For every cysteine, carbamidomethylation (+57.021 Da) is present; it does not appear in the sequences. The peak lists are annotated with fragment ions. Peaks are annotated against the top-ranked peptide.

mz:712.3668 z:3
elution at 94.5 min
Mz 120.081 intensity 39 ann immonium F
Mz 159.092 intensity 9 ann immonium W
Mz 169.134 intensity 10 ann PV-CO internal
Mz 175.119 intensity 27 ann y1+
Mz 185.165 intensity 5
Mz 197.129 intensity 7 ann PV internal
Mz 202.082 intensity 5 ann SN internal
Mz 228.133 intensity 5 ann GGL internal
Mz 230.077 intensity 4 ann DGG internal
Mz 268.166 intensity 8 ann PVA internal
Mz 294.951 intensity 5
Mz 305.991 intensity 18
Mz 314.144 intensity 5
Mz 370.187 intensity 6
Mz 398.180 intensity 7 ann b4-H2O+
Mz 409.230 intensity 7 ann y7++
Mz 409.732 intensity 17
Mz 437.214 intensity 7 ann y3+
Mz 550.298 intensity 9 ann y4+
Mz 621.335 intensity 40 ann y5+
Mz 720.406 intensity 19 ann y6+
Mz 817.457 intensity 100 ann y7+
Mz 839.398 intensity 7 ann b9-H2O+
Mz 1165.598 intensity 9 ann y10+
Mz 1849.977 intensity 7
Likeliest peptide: GATWVDGGLLSNFPVALFDR
Match confidence: 90%
Mods: none; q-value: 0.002; Measured neutral mass: 2134.079 Da; Residues the ladder does not order: G1-L10, S11-F13, F18-D19

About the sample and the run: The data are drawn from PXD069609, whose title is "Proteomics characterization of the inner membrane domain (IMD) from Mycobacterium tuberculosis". The sample material stems from Mycobacterium tuberculosis TBR27. The sample: material: inner membrane domain fraction; medium: Middlebrook 7H9 with OADC. Protease used: trypsin. Which instrument? Q Exactive.